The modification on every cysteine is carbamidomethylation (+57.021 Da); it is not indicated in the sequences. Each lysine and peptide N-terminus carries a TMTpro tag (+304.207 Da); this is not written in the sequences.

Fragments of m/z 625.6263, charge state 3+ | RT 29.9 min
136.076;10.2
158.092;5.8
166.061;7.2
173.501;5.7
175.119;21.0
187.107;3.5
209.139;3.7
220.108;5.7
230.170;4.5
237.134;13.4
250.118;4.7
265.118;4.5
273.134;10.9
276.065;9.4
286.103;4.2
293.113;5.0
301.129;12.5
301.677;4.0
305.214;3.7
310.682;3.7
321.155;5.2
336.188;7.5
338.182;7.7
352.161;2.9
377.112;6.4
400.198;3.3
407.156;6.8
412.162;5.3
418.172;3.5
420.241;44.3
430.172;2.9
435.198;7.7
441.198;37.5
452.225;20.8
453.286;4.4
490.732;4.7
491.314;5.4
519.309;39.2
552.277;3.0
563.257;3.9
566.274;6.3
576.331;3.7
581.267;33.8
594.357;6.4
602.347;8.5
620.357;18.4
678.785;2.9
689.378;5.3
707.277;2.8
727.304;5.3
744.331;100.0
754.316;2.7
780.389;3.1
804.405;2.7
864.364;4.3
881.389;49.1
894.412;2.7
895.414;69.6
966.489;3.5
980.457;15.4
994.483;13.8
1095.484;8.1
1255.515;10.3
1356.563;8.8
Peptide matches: {"DVTCDVHYENYR": 0.99}
Mods: only the fixed ones; Formula: C74[13C]7H120N20[15N]2O27S; Calculated mass: 1873.8590 Da; Precursor mass error: -1.0 ppm; Intensity explained: 88%; Stretches of unproven order: none
Peak assignments: [(744.33, "y5"), (895.41, "b5"), (881.39, "y6"), (420.24, "b1"), (519.31, "b2"), (441.20, "y6²⁺"), (581.27, "y4"), (175.12, "y1"), (452.23, "y3"), (620.36, "b3"), (980.46, "y7"), (994.48, "b6"), (237.13, "int(VH)"), (301.13, "int(HY)"), (273.13, "int(HY-CO)"), (1255.52, "y9"), (136.08, "imm(Y)"), (276.07, "int(CD)"), (1356.56, "y10"), (602.35, "b3-H2O"), (1095.48, "y8"), (338.18, "y2"), (435.20, "y3-NH3"), (407.16, "int(YEN)"), (377.11, "int(TCD)"), (566.27, "b7²⁺"), (158.09, "y1-NH3"), (491.31, "a2"), (412.16, "int(HYE-H2O)"), (727.30, "y5-NH3"), (321.16, "y2-NH3"), (293.11, "int(YE)"), (490.73, "y7²⁺"), (265.12, "int(YE-CO)"), (864.36, "y6-NH3"), (563.26, "y4-H2O"), (305.21, "cleaved tag"), (209.14, "int(VH-CO)"), (966.49, "a6"), (400.20, "int(VHY)"), (780.39, "b4"), (430.17, "int(HYE)"), (352.16, "int(DVH)"), (678.79, "y10²⁺")]

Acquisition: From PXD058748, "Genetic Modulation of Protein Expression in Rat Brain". Sample origin: Rattus norvegicus. Sample details: material: whole brain. The proteins were cleaved with trypsin. MS2 spectra: HCD, acquired on Orbitrap Fusion.